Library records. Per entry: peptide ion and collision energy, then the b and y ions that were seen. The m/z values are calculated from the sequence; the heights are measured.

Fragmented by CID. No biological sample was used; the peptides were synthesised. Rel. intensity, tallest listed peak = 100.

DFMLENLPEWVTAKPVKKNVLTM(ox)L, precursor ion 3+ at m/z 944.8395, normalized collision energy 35
263.103:1 (b2)
279.137:1 (y2)
380.185:1 (y3)
394.143:16 (b3)
493.269:1 (y4)
507.227:7 (b4)
531.323:1 (y9++)
592.337:1 (y5)
636.270:7 (b5)
643.897:1 (y11++)
679.415:2 (y12++)
706.380:2 (y6)
750.313:6 (b6)
779.473:2 (y14++)
834.475:2 (y7)
863.397:27 (b7)
872.513:7 (y15++)
886.440:1 (b15++)
935.974:2 (b16++)
937.034:1 (y16++)
960.450:1 (b8)
962.570:2 (y8)
1000.021:1 (b17++)
1042.103:45 (y18++)
1061.639:1 (y9)
1089.492:3 (b9)
1099.124:100 (y19++)
1121.090:1 (b19++)
1158.692:7 (y10)
1170.625:2 (b20++)
1227.167:3 (b21++)
1275.571:1 (b10)
1277.691:8 (b22++)
1285.708:16 (y22++)
1286.786:17 (y11)
1357.824:1 (y12)
1374.640:1 (b11)
1458.871:1 (y13)
1475.688:1 (b12)
1546.725:1 (b13)
1557.940:1 (y14)
1674.820:1 (b14)
1744.019:1 (y15)
1873.062:1 (y16)
1970.114:1 (y17)

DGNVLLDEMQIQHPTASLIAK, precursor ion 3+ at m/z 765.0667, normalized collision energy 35
266.179:1 (y5++)
287.099:6 (b3)
331.234:1 (y3)
352.221:1 (y7++)
386.167:9 (b4)
400.747:2 (y8++)
444.318:1 (y4)
469.277:16 (y9++)
499.251:10 (b5)
531.350:1 (y5)
533.306:3 (y10++)
589.848:17 (y11++)
602.387:1 (y6)
612.335:10 (b6)
653.878:9 (y12++)
703.435:2 (y7)
719.398:17 (y13++)
727.362:5 (b7)
747.356:14 (b13++)
783.919:15 (y14++)
795.883:1 (b14++)
800.488:5 (y8)
856.405:3 (b8)
897.975:100 (y16++)
925.441:2 (b17++)
937.547:2 (y9)
981.983:1 (b18++)
987.445:4 (b9)
1061.072:1 (y19++)
1065.605:1 (y10)
1115.504:3 (b10)
1178.689:1 (y11)
1228.588:3 (b11)
1306.748:1 (y12)
1356.646:4 (b12)
1493.705:1 (b13)

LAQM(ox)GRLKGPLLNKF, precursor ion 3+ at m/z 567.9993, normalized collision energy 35
166.086:6 (y1)
185.128:12 (b2)
261.158:2 (y4++)
294.181:6 (y2)
313.187:4 (b3)
337.176:4 (b6++)
366.226:17 (y6++)
394.737:9 (y7++)
408.224:8 (y3)
457.766:36 (b8++)
458.784:9 (y8++)
486.276:31 (b9++)
515.326:11 (y9++)
517.244:1 (b5)
521.308:8 (y4)
534.803:8 (b10++)
591.345:11 (b11++)
593.377:1 (y10++)
621.888:15 (y11++)
634.392:9 (y5)
647.887:17 (b12++)
673.345:10 (b6)
695.405:10 (y12++)
704.908:44 (b13++)
731.445:15 (y6)
759.435:66 (y13++)
768.956:100 (b14++)
786.429:15 (b7)
788.466:30 (y7)
794.953:33 (y14++)
914.524:10 (b8)
916.561:3 (y8)
971.545:8 (b9)
1294.766:1 (b12)

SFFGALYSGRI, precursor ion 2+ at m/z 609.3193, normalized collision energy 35
235.108:9 (b2)
288.203:3 (y2)
298.164:1 (y5++)
345.224:23 (y3)
382.176:7 (b3)
390.224:1 (y7++)
432.257:41 (y4)
439.198:3 (b4)
492.269:86 (y9++)
510.235:17 (b5)
543.772:100 (b10++)
565.803:1 (y10++)
595.320:67 (y5)
623.319:27 (b6)
708.404:44 (y6)
779.441:11 (y7)
786.382:22 (b7)
836.462:30 (y8)
873.414:15 (b8)
930.436:2 (b9)
983.531:27 (y9)
1086.537:9 (b10)
1130.599:1 (y10)

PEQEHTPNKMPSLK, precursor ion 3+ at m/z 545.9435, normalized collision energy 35
174.118:1 (y3++)
227.103:22 (b2)
260.197:4 (y2)
288.165:3 (y5++)
311.135:17 (b5++)
347.229:3 (y3)
352.212:2 (y6++)
355.161:8 (b3)
361.659:31 (b6++)
409.234:4 (y7++)
410.185:4 (b7++)
444.282:27 (y4)
457.760:100 (y8++)
467.207:29 (b8++)
484.204:12 (b4)
508.284:25 (y9++)
531.254:36 (b9++)
575.322:15 (y5)
576.813:20 (y10++)
596.774:9 (b10++)
621.263:18 (b5)
641.335:16 (y11++)
645.301:4 (b11++)
688.817:20 (b12++)
703.417:9 (y6)
705.364:73 (y12++)
722.310:28 (b6)
745.359:46 (b13++)
769.885:31 (y13++)
817.460:4 (y7)
819.363:3 (b7)
914.513:29 (y8)
933.406:2 (b8)
1015.560:2 (y9)
1061.501:1 (b9)
1152.619:1 (y10)
1192.542:1 (b10)
1281.662:1 (y11)